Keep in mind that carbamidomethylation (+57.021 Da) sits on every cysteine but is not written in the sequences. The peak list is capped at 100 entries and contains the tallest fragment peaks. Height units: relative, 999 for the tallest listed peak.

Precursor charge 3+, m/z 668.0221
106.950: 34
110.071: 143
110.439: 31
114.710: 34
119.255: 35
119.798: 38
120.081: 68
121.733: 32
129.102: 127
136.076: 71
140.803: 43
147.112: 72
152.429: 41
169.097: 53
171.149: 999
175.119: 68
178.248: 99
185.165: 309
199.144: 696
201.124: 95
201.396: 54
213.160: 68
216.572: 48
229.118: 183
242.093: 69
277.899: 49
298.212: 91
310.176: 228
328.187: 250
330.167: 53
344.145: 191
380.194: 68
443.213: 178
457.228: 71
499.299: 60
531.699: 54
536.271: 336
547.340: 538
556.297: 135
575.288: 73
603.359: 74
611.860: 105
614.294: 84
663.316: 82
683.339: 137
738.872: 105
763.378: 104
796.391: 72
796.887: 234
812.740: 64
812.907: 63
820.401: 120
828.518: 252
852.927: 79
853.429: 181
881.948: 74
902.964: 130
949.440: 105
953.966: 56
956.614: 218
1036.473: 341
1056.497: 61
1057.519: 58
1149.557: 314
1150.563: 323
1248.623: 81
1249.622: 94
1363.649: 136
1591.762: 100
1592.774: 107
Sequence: VVVIDLDVISEHFPEYK
Match confidence: 0.99
Runners-up: none close
PTMs: none; Molecular formula: C94H144N20O28; Theoretical neutral mass: 2001.0459 Da; Precursor mass error: -0.7 ppm; Explained intensity: 64%; Backbone bonds with an ion: 14 of 16; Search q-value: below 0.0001; From protein: Peptide deformylase (def, A0A1P8JKZ6); Residues: 57-73; Protein's organism: Prevotella intermedia; Neutral mass: 2001.044 Da; Stretches of unproven order: P14-E15
Peaks accounted for:
* 171.15 = a2
* 199.14 = b2
* 1036.47 = y8
* 536.27 = y4
* 1150.56 = y9 M+1
* 1149.56 = y9
* 185.17 = internal VI-CO
* 328.19 = internal VID
* 310.18 = y2
* 344.15 = internal DLD
* 229.12 = internal ID
* 443.21 = internal DLDV
* 110.07 = imm(H)
* 683.34 = y5
* 1363.65 = y11
* 129.10 = y1-H2O
* 820.40 = y6
* 1592.77 = y13 M+1
* 949.44 = y7
* 738.87 = y12²⁺
* 1591.76 = y13
* 201.12 = internal IS
* 1249.62 = y10 M+1
* 298.21 = b3
* 1248.62 = y10
* 852.93 = y14²⁺
* 147.11 = y1
* 796.39 = y13²⁺
* 136.08 = imm(Y)
* 457.23 = internal IDLD
* 120.08 = imm(F)
* 213.16 = internal VI
* 330.17 = internal ISE

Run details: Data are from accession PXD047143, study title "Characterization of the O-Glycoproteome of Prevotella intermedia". Species sampled: Prevotella intermedia ATCC 25611 = DSM 20706. The protease here was trypsin. These spectra were measured on Orbitrap Fusion Lumos.